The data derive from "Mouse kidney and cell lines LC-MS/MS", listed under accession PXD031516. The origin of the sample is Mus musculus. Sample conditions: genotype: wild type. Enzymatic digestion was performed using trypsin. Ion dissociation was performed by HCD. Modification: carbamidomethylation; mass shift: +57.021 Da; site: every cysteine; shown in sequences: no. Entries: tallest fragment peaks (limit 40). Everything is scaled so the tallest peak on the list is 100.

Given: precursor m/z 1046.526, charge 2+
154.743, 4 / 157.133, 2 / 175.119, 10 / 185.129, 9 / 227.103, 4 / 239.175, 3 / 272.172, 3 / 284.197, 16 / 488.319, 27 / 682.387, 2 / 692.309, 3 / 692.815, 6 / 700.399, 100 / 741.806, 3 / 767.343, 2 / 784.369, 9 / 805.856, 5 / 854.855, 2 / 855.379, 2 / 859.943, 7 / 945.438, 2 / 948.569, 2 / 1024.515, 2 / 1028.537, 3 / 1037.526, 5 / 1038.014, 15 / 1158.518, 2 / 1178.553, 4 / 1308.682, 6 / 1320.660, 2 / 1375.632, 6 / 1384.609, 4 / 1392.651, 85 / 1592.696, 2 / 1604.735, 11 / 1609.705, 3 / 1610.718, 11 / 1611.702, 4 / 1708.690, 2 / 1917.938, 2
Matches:
#1 RGNPASSNPPAEVDPDTVLR 0.90
PTMs: none
Formula: C87H142N28O32
Organism: Mus musculus
Neutral mass: 2091.037 Da
Annotated peaks:
mz,ion
700.40,y6
1392.65,b14
488.32,y4
1038.01,prec-NH3++
1604.74,b16
175.12,y1
784.37,b8
1308.68,y12
1375.63,b14-NH3
1037.53,prec-H2O++
1178.55,b12
682.39,y6-H2O
1917.94,b19
767.34,b8-NH3